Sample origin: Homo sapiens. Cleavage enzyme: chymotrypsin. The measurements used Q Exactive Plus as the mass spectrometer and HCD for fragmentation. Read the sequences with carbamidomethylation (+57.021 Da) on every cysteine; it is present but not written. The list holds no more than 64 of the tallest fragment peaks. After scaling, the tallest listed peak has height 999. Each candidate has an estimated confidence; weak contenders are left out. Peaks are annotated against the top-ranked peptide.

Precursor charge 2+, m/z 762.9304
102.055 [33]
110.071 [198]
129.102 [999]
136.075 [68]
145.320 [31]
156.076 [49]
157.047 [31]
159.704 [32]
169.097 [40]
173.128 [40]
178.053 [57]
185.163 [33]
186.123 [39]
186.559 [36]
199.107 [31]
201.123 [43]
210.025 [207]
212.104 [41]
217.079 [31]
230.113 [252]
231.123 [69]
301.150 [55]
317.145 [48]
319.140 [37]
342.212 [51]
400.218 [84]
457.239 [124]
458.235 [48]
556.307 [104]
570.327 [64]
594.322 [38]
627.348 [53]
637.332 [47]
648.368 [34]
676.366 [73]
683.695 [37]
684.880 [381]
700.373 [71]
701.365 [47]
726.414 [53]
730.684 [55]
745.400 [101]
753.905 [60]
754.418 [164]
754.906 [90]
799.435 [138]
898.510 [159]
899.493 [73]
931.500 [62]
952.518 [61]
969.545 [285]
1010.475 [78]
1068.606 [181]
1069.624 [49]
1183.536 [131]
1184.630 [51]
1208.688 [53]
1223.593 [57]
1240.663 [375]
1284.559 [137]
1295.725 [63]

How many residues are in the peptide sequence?
It contains 15 residues.

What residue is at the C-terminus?
N, asparagine.

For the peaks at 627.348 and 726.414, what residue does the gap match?
The step is 99.066; valine (V) has residue mass 99.068 and matches it.

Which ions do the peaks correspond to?
230.113 y2 +PN | 317.145 y3 +S | 700.373 y6 +RIN | 799.435 y7 +V | 400.218 y7++ | 898.510 y8 +V | 969.545 y9 +A | 1068.606 y10 +V | 1240.663 y12 +GD | 684.880 y13++ +K | 342.212 b4 | 457.239 b5 +D | 556.307 b6 +V | 627.348 b7 +A | 726.414 b8 +V | 1208.688 b12 | 1295.725 b13 +S | 648.368 b13++ | 212.104 y2-H2O | 952.518 y9-NH3 | 676.366 y13-NH3++ | 129.102 a2 | 754.418 precursor-NH3++ | 186.123 int KG | 301.150 int KGD

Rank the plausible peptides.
{"GVKGDVAVVRINSPN": "99%"}